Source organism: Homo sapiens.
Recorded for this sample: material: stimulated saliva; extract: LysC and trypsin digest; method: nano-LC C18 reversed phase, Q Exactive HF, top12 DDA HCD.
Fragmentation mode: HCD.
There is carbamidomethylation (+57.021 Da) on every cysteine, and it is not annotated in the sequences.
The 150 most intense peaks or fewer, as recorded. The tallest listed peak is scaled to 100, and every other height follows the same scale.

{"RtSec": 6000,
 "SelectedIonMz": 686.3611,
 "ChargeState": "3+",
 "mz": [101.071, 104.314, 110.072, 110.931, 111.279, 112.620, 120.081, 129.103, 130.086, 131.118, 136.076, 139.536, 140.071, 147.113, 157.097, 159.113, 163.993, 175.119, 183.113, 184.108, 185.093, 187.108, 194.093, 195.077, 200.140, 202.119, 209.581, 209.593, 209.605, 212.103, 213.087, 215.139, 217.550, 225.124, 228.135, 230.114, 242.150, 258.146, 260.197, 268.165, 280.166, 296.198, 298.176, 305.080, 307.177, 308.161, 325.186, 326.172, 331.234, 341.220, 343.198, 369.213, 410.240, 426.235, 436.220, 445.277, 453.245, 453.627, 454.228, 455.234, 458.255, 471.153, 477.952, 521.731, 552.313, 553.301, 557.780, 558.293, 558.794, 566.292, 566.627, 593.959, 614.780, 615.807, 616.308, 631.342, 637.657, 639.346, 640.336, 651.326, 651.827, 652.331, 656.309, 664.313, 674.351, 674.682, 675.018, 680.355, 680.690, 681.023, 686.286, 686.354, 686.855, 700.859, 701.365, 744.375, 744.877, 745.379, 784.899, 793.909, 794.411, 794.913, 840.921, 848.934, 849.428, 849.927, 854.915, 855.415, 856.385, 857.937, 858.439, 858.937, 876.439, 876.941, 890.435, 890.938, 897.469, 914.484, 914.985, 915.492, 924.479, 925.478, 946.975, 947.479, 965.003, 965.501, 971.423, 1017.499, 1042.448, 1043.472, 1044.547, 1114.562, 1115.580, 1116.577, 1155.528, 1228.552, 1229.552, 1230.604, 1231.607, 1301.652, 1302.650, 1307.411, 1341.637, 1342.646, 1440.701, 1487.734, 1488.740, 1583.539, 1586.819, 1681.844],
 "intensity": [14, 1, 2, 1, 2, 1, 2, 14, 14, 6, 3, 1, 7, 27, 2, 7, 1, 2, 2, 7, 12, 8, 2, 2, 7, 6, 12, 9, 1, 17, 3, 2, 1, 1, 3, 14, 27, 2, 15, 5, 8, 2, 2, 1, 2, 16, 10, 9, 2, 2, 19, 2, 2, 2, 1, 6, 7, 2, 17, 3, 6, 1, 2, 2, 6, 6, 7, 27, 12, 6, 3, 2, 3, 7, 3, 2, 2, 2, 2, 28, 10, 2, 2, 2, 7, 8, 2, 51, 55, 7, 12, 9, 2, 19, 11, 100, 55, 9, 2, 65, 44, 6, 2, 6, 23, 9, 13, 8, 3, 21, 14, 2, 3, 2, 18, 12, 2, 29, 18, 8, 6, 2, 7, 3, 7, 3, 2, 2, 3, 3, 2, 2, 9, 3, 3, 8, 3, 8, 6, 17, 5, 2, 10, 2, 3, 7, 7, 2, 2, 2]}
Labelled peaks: a1 = 101.071 | y1-H2O = 129.103 | y1-NH3 = 130.086 | y1 = 147.113 | VS-CO internal = 159.113 | VS internal = 187.108 | QV-CO internal = 200.140 | a2 = 202.119 | b2-H2O = 212.103 | b2-NH3 = 213.087 | TL internal = 215.139 | QV internal = 228.135 | b2 = 230.114 | LQ internal = 242.150 | SVA internal = 258.146 | y2 = 260.197 | b3-H2O = 325.186 | b3-NH3 = 326.172 | y3 = 331.234 | LQV internal = 341.220 | b3 = 343.198 | y4 = 445.277 | b4-H2O = 453.245 | b4-NH3 = 454.228 | b4-NH3 isotope = 455.234 | y8 2+ = 458.255 | b5-H2O = 552.313 | b5-NH3 = 553.301 | y10 2+ = 558.293 | y10 2+ isotope = 558.794 | y11 2+ = 615.807 | y11 2+ isotope = 616.308 | y6 = 631.342 | b6-H2O = 639.346 | b6-NH3 = 640.336 | y12 2+ = 651.326 | y12 2+ isotope = 651.827 | y12 2+ 2nd isotope = 652.331 | parent-H2O 3+ = 680.355 | parent-H2O 3+ isotope = 680.690 | parent-H2O 3+ 2nd isotope = 681.023 | parent 3+ = 686.354 | y13 2+ = 700.859 | y13 2+ isotope = 701.365 | y14 2+ = 744.375 | y14 2+ isotope = 744.877 | y14 2+ 2nd isotope = 745.379 | y15-H2O 2+ = 784.899 | y15 2+ = 793.909 | y15 2+ isotope = 794.411 | y15 2+ 2nd isotope = 794.913 | y16-H2O 2+ = 848.934 | y16-NH3 2+ = 849.428 | y16-NH3 2+ isotope = 849.927 | b16-H2O 2+ = 854.915 | b16-H2O 2+ isotope = 855.415 | y16 2+ = 857.937 | y16 2+ isotope = 858.439 | y16 2+ 2nd isotope = 858.937 | b17-H2O 2+ = 890.435 | b17-H2O 2+ isotope = 890.938 | y17 2+ = 914.484 | y17 2+ isotope = 914.985 | y17 2+ 2nd isotope = 915.492 | b9-H2O = 924.479 | b9-H2O isotope = 925.478 | b18-H2O 2+ = 946.975 | b18-H2O 2+ isotope = 947.479 | y18 2+ = 965.003 | y18 2+ isotope = 965.501 | y9 = 1044.547 | y10 = 1115.580 | y10 isotope = 1116.577 | y11 = 1230.604 | y11 isotope = 1231.607 | y12 = 1301.652 | y12 isotope = 1302.650 | y14 = 1487.734 | y14 isotope = 1488.740 | y15 = 1586.819
Candidates:
1) QTLQVSVADAEQRGENALK [0.99]
Mods: none
Calculated mass: 2056.0549 Da
Share of listed intensity explained: 81%
Cleavages seen: 16 of 18
Source protein: Keratin, type II cytoskeletal 4 (KRT4, P19013)
Protein's organism: Homo sapiens
Neutral mass: 2056.061 Da